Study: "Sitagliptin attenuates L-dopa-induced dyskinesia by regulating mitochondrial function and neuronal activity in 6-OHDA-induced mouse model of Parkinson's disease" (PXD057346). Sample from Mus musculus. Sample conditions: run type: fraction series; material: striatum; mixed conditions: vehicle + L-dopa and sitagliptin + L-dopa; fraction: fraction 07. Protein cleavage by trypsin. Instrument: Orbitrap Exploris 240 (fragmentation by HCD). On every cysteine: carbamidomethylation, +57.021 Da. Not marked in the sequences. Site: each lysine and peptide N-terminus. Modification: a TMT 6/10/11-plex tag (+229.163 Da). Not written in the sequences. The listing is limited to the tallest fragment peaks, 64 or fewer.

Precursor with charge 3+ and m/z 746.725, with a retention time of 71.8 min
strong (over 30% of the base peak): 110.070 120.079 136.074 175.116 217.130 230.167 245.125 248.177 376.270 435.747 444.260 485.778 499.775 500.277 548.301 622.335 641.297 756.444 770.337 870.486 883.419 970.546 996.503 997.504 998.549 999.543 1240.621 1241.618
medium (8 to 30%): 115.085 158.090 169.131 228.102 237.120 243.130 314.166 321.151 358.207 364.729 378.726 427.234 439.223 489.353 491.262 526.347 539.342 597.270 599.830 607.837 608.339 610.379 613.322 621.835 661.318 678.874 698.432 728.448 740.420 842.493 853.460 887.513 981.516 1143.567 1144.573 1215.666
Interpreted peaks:
* 175.116 = y1 +R
* 439.223 = y3 +TY
* 641.297 = y5 +AM
* 770.337 = y6 +E
* 883.419 = y7 +I
* 996.503 = y8 +L
* 1143.567 = y9 +F
* 1240.621 = y10 +P
* 756.444 = b5
* 378.726 = b5^2
* 870.486 = b6 +N
* 435.747 = b6^2
* 998.549 = b7 +Q
* 499.775 = b7^2
* 548.301 = b8^2 +P
* 621.835 = b9^2 +F
* 158.090 = y1-17
* 321.151 = y2-17
* 539.342 = b3-17
* 610.379 = b4-17
* 853.460 = b6-17
* 427.234 = b6-17^2
* 981.516 = b7-17
* 491.262 = b7-17^2
* 613.322 = b9-17^2
* 728.448 = a5
* 842.493 = a6
* 970.546 = a7
* 217.130 = int(PF-28)
* 243.130 = int(IE)
* 245.125 = int(PF)
* 314.166 = int(IEA)
* 358.207 = int(PFL)
* 120.079 = imm. F
* 136.074 = imm. Y
* 230.167 = cleaved tag
* 500.277 = b7^2 iso1
* 997.504 = y8 iso1
* 999.543 = b7 iso1
* 1144.573 = y9 iso1
Likeliest peptide: RAVAENQPFLIEAMTYR [confident]
Calculated mass: 2237.1830 Da | Explained intensity: 68% | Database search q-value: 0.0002 | Source protein: 2-oxoisovalerate dehydrogenase subunit alpha, mitochondrial (Bckdha, P50136) | Residues: 313-329 | Species: Mus musculus | Order not fixed by the main ion series: R1-E5, A13-M14, T15-Y16